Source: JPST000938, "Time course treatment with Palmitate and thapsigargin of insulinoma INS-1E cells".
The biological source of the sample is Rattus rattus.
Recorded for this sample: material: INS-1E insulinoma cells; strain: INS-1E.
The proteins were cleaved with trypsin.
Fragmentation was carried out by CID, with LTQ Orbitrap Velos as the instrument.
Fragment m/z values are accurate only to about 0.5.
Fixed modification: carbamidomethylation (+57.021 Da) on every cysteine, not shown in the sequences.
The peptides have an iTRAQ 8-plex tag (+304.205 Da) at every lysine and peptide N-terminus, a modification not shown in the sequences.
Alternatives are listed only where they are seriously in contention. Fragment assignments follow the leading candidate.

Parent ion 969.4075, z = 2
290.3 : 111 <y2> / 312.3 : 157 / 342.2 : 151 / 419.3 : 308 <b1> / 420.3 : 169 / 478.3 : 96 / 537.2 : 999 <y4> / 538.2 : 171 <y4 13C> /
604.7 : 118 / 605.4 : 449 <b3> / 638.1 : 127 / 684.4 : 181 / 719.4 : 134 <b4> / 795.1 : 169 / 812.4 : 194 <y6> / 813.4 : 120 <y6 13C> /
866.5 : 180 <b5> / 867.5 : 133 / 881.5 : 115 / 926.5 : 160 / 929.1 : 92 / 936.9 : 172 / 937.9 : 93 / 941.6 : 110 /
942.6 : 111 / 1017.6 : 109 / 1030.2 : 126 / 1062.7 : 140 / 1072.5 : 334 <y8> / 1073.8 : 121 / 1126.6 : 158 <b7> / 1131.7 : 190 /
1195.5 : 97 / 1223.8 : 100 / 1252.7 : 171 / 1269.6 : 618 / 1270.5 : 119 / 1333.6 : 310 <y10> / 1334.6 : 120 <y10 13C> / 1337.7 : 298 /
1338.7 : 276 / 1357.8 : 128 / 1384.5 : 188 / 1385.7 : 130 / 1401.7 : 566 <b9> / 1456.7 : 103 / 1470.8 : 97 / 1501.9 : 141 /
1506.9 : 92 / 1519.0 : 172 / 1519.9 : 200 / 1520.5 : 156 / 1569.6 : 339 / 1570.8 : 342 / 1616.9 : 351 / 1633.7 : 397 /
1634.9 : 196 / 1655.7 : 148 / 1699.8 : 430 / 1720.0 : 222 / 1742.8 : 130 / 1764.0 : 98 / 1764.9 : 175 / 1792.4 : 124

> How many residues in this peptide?
The peptide is 13 residues long.

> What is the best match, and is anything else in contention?
NADNM[+15.9949]LFCDSCDR
Assignment confidence: confident

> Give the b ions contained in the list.
b1, b3, b4, b5, b7 and b9.

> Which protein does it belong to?
Histone acetyltransferase KAT6A (Kat6a, Q5TKR9, Rattus norvegicus), residues 274 to 286; it is shared, with other genes numbering 1.